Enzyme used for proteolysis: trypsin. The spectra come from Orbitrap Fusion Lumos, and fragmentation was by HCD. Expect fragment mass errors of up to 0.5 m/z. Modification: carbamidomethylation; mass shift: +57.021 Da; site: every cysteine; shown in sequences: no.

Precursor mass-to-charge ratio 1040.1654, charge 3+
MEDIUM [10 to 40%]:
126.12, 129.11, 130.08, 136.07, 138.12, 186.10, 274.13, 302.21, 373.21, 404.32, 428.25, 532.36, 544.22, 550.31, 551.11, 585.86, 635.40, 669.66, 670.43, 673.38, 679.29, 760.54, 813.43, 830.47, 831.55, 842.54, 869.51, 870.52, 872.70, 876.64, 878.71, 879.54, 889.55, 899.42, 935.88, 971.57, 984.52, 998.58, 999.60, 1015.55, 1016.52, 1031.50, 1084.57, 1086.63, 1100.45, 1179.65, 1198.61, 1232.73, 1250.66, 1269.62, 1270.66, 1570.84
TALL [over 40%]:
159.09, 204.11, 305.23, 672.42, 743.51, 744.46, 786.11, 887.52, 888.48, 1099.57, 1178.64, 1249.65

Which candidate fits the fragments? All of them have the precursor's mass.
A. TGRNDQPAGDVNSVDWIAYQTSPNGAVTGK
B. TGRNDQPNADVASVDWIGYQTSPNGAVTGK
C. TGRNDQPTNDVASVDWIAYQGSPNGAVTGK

Answer: C, TGRNDQPTNDVASVDWIAYQGSPNGAVTGK.

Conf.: 99%
Peak labels: 887.52: y10 | 743.51: y8 | 672.42: b6 | 1178.64: y12 | 1249.65: y13 | 305.23: y3 | 888.48: y10 13C | 744.46: y8 13C | 786.11: b15 2+ | 1099.57: b10 | 204.11: y2 | 544.22: b5 | 1015.55: y11 | 830.47: y9 | 550.31: b10 2+ | 1198.61: b11 | 1179.65: y12 13C | 1250.66: y13 13C | 998.58: y11-NH3 | 404.32: y4 | 129.11: y1-H2O | 635.40: b12 2+ | 813.43: y9-NH3 | 999.60: y11-NH3 13C | 673.38: b6 13C | 186.10: y2-H2O | 136.07: Imm-Y | 532.36: y6 | 984.52: b9 | 935.88: b17 2+ | 1269.62: b12 | 1232.73: y13-NH3 | 869.51: y10-H2O | 1100.45: b10 13C | 1016.52: y11 13C | 1570.84: b15 | 831.55: y9 13C